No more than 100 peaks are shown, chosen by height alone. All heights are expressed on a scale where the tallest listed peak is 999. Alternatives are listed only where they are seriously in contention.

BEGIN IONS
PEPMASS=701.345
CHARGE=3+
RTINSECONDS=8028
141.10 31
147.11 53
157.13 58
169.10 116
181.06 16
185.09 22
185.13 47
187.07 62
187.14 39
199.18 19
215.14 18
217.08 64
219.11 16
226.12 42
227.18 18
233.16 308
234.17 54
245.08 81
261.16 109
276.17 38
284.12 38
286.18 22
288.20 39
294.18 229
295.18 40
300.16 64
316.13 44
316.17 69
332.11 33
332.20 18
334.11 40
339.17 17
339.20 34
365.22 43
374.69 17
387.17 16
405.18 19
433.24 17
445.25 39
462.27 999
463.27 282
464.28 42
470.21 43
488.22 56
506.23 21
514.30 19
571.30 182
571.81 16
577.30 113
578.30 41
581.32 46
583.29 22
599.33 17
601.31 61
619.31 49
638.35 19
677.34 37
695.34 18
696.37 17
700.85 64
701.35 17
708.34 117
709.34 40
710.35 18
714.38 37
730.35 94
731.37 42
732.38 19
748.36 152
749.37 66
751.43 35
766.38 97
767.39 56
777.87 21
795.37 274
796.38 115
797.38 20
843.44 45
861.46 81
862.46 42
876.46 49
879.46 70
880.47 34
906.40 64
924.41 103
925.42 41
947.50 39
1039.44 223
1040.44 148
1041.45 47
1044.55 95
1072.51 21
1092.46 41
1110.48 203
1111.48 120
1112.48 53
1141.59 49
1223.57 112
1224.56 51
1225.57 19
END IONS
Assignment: FITTMTAILADESMDPAFK
Conf.: 0.99
Mods: none
Matched intensity: 79%
Bond coverage: 14 of 18
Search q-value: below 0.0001
From protein: Aminopeptidase N (pepN, Q6MK88)
Organism: Bdellovibrio bacteriovorus
Peaks accounted for: 141.10 internal-PA-28, 147.11 y1, 157.13 internal-AI-28, 169.10 internal-PA, 185.13 internal-AI, 187.07 internal-AD, 187.14 internal-IT-28, 199.18 internal-IL-28, 215.14 internal-IT, 217.08 internal-ES, 219.11 internal-AF, 227.18 internal-IL, 233.16 a2, 234.17 a2 isotope, 245.08 internal-DE, 261.16 b2, 276.17 y2-18, 284.12 internal-DPA, 286.18 internal-TAI, 294.18 y2, 295.18 y2 isotope, 300.16 internal-LAD, 316.17 internal-PAF, 332.11 internal-DES, 334.11 internal-SMD, 365.22 y3, 405.18 internal-TMTA, 445.25 b4-18, 462.27 y4, 463.27 y4 isotope, 464.28 y4 2nd isotope, 577.30 y5, 578.30 y5 isotope, 677.34 b6-18, 695.34 b6, 708.34 y6, 709.34 y6 isotope, 710.35 y6 2nd isotope, 748.36 b7-18, 749.37 b7-18 isotope, 766.38 b7, 795.37 y7, 796.38 y7 isotope, 797.38 y7 2nd isotope, 861.46 b8-18, 862.46 b8-18 isotope, 879.46 b8, 880.47 b8 isotope, 906.40 y8-18, 924.41 y8, 925.42 y8 isotope, 1039.44 y9, 1040.44 y9 isotope, 1041.45 y9 2nd isotope, 1092.46 y10-18, 1110.48 y10, 1111.48 y10 isotope, 1112.48 y10 2nd isotope, 1223.57 y11, 1224.56 y11 isotope, 1225.57 y11 2nd isotope

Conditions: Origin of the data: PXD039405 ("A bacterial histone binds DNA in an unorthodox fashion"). Experimental condition: organism: Bdellovibrio bacteriovorus; material: cells; extract: whole cell extract; method: Q Exactive, HCD, 120 min gradient. Digestion was done with trypsin. Which fragmentation method? HCD.